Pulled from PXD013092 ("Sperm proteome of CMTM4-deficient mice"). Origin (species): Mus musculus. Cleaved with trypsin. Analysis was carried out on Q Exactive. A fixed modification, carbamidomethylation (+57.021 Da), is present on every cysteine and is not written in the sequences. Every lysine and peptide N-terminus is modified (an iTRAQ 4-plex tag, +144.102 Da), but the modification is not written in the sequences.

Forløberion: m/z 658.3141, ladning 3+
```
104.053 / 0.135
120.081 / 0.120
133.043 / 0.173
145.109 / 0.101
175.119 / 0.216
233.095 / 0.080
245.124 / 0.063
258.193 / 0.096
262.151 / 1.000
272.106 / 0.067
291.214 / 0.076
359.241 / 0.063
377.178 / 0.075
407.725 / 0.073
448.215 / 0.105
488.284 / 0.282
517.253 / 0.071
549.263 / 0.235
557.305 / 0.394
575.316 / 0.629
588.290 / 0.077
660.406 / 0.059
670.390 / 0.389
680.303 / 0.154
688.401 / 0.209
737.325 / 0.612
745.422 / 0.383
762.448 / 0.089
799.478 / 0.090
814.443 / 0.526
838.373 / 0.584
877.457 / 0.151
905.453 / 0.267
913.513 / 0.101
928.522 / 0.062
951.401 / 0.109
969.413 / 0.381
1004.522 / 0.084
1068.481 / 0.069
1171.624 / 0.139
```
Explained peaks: y1 at 175.119, y2 at 262.151, y3 at 377.178, y4 at 448.215, y5 at 549.263, y6 at 680.303, y7 at 737.325, y8 at 838.373, y9 at 969.413, y10 at 1068.481, b1 at 258.193, b2 at 359.241, b3 at 488.284, b4 at 575.316, b5 at 688.401, b6 at 745.422, b7 at 905.453, b8 at 1004.522, y2-NH3 at 245.124, y9-H2O at 951.401, b4-H2O at 557.305, b5-H2O at 670.390, a5 at 660.406, a7 at 877.457, MT internal at 233.095, imm(M) at 104.053, imm(C(cam)) at 133.043, cleaved tag at 145.109
Candidate: ITESIGCVMTGMTADSR (99%)
Precursor mass error: +1.0 ppm; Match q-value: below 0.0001; Protein match: Proteasome subunit alpha type-6 (Psma6, Q9QUM9); Location: 72-88; Organism: Mus musculus; Precursor neutral mass: 1971.920 Da